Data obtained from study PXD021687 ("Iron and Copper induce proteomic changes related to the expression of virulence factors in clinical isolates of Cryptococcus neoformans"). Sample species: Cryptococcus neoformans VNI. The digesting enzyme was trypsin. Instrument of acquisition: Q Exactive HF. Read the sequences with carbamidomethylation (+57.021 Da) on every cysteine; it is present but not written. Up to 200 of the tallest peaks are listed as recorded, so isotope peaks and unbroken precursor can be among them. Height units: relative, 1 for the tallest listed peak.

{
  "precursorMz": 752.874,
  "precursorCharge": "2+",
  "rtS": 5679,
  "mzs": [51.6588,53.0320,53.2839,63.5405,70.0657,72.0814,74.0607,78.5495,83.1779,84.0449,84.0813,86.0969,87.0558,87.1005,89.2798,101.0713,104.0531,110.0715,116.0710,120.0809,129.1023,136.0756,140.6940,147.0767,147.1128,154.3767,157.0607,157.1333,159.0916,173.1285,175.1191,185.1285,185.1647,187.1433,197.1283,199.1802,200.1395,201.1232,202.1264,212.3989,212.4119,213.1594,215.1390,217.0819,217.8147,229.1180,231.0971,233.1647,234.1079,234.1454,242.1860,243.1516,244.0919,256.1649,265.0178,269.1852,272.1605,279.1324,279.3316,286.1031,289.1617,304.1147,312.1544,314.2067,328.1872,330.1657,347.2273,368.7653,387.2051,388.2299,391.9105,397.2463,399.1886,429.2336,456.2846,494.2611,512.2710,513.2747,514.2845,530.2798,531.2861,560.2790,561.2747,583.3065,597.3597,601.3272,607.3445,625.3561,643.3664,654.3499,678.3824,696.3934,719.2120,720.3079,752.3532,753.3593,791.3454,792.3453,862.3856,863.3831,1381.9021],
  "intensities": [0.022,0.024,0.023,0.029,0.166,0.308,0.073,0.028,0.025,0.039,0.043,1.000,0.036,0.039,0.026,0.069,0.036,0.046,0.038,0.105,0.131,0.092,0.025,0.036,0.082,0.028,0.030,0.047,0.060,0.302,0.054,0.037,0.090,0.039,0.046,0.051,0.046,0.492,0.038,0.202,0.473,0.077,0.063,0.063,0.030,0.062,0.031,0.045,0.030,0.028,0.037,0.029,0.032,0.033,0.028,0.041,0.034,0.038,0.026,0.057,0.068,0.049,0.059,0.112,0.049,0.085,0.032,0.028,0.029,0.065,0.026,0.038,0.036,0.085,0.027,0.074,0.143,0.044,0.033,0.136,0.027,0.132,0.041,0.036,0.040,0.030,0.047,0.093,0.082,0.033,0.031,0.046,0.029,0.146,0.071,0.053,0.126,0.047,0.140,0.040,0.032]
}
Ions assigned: 175.1191 y1 +R, 289.1617 y2 +N, 388.2299 y3 +V, 560.2790 y5 +GD, 720.3079 y6 +C, 791.3454 y7 +A, 862.3856 y8 +A, 201.1232 b2 +SL, 314.2067 b3 +L, 429.2336 b4 +D, 530.2798 b5 +T, 643.3664 b6 +I, 512.2710 b5-18, 625.3561 b6-18, 696.3934 b7-18, 173.1285 a2, 157.1333 internal IA-28, 185.1285 internal IA, 187.1433 internal TI-28, 197.1283 internal TI-18, 215.1390 internal TI, 217.0819 internal DT, 229.1180 internal LD, 256.1649 internal IAA, 312.1544 internal LDT-18, 330.1657 internal LDT, 72.0814 immonium V, 74.0607 immonium T, 86.0969 immonium L/I, 87.0558 immonium N, 87.1005 immonium L/I+i, 202.1264 b2+i, 513.2747 b5-18+i, 531.2861 b5+i, 792.3453 y7+i, 863.3831 y8+i
Likeliest peptide: SLLDTIAACGDVNR - 99%
Mods: only the fixed ones
Chemical formula: C61H105N19O23S
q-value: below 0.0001
Source protein: assimilatory sulfite reductase (NADPH) (CNAG_05070, J9VNZ3)
Residues: 925-938
Observed mass: 1503.733 Da
Stretches of unproven order: S1-L2, G10-D11